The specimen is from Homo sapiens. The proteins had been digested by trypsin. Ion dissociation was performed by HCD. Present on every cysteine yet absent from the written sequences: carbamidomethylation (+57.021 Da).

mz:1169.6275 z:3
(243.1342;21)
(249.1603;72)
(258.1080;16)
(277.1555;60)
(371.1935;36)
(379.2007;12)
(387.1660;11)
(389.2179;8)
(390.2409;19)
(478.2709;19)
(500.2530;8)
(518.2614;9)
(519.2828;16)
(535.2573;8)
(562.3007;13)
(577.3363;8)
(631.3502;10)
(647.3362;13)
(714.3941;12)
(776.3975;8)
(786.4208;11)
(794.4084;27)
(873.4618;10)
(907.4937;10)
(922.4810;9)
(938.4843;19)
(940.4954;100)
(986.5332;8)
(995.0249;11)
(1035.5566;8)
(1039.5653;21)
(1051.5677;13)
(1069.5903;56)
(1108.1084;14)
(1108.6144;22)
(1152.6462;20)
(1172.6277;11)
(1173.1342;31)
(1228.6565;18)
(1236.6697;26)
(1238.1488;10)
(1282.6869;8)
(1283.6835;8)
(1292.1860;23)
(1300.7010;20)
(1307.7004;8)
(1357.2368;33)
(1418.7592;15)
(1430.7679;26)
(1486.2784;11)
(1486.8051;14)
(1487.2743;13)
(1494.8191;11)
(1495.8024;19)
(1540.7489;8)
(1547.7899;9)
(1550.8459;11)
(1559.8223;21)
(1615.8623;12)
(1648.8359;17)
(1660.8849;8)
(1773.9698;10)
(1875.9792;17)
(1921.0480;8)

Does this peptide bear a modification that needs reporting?
Negative.

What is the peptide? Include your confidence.
YILEQFLQQELLINITEHELVPEHVVMTK, 99%

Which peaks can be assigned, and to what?
940.4954 y8, 249.1603 a2, 277.1555 b2, 371.1935 int. LEQ, 1357.2368 y23++, 1173.1342 y20++ 13C, 794.4084 b6, 1430.7679 y24++, 1236.6697 y21++, 1292.1860 y22-NH3++, 1108.6144 y19++ 13C, 243.1342 int. LE, 1039.5653 y9, 1300.7010 y22++, 1152.6462 y10, 938.4843 y16++, 478.2709 y4, 390.2409 b3, 1875.9792 y16, 1648.8359 y14, 519.2828 b4, 258.1080 int. EQ, 1418.7592 y12, 1108.1084 y19++, 647.3362 b5, 1051.5677 y18++, 562.3007 int. PEHVV, 379.2007 y3, 714.3941 y6, 1615.8623 y27++, 1172.6277 y20++, 995.0249 y17++, 1486.2784 y25-NH3++, 1494.8191 y25++, 907.4937 b7, 1547.7899 y13, 518.2614 int. LEQF, 922.4810 y8-H2O, 1035.5566 b8, 986.5332 y17-NH3++, 389.2179 int. QFL, 577.3363 y5, 776.3975 b6-H2O